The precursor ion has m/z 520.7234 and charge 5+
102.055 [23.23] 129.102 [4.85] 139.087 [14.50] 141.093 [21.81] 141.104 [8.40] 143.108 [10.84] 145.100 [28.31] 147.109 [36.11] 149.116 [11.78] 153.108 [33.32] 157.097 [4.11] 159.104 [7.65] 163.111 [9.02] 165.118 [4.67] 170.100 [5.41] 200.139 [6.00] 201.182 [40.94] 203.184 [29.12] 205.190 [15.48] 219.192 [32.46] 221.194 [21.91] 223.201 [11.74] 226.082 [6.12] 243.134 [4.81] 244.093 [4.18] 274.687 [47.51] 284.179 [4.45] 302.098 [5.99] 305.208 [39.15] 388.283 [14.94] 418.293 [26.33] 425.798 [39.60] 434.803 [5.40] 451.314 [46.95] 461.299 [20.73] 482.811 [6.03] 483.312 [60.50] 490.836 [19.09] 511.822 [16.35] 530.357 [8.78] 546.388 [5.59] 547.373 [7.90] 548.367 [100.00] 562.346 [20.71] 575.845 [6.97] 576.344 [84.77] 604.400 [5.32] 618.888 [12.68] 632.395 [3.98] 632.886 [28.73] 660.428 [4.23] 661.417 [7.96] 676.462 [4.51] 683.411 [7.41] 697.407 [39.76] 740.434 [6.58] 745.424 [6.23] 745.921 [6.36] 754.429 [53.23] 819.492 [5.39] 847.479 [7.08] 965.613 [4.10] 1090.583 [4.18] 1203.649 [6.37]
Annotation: 548.367 is y2, 274.687 is y2²⁺, 451.314 is y1, 425.798 is b2²⁺, 305.208 is cleaved tag, 418.293 is b1, 102.055 is immonium E, 490.836 is y3²⁺, 530.357 is y2-H2O, 547.373 is y4²⁺, 575.845 is b5²⁺, 745.921 is b8-NH3²⁺+i, 745.424 is b8-NH3²⁺, 604.400 is y5²⁺, 660.428 is NIK[iTRAQ8plex] internal, 632.395 is b6²⁺
Interpretation: [iTRAQ8plex]-LK[iTRAQ8plex]NGELENIK[iTRAQ8plex]PK[iTRAQ8plex]
Posterior probability: 90%
Modified residues: an iTRAQ 8-plex tag on the N-terminus, an iTRAQ 8-plex tag on K2, an iTRAQ 8-plex tag on K10 and an iTRAQ 8-plex tag on K12
Molecular formula: C89[13C]28H203N29[15N]4O31
Calculated monoisotopic mass: 2598.6144 Da
Error: -13.0 ppm
Explained intensity: 33%
Bond coverage: 9 of 11
Residues the ladder does not order: N3-E5

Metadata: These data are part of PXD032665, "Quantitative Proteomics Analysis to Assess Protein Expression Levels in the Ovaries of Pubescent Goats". Source species: Capra hircus. Sample details: strain: Anhui white goat; material: ovary; itraq mix: prepubertal and pubertal ovaries. Digestion protease: trypsin. The instrument was Q Exactive HF.